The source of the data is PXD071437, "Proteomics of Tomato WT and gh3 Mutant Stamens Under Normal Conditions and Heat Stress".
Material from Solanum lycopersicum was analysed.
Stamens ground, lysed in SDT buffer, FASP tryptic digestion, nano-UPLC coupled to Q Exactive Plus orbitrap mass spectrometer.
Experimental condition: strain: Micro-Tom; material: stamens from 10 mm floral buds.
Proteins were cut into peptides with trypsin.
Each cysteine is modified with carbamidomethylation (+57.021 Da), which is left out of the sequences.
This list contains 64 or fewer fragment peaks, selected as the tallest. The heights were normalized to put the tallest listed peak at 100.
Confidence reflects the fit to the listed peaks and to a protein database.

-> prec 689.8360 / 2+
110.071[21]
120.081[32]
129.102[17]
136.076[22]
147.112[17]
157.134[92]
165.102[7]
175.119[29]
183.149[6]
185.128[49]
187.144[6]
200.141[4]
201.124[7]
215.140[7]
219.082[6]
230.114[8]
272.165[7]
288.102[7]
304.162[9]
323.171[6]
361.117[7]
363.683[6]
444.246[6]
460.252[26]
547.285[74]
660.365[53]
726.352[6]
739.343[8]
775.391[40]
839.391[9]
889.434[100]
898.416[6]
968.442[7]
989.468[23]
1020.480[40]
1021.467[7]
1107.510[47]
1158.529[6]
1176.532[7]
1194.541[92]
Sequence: ALSSMNDISGVER (confident)
Modifications: none
Molecular formula: C55H95N17O22S
Monoisotopic mass: 1377.6558 Da
Mass error: +1.2 ppm
Share of listed intensity explained: 73%
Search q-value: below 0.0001
Protein: Pentacotripeptide-repeat region of PRORP domain-containing protein (LOC101257127, A0A3Q7IQF9)
Position in protein: 204-216
Organism: Solanum lycopersicum
Observed mass: 1377.657 Da
Residues the ladder does not order: A1-L2, G10-V11
What each peak is:
a2	157.134
y1	175.119
b2	185.128
internal LS	201.124
b3	272.165
y2	304.162
internal MND	361.117
y4	460.252
y5	547.285
y6	660.365
y7	775.391
y8	889.434
y9	1020.480
y10	1107.510
y11-18	1176.532
y11	1194.541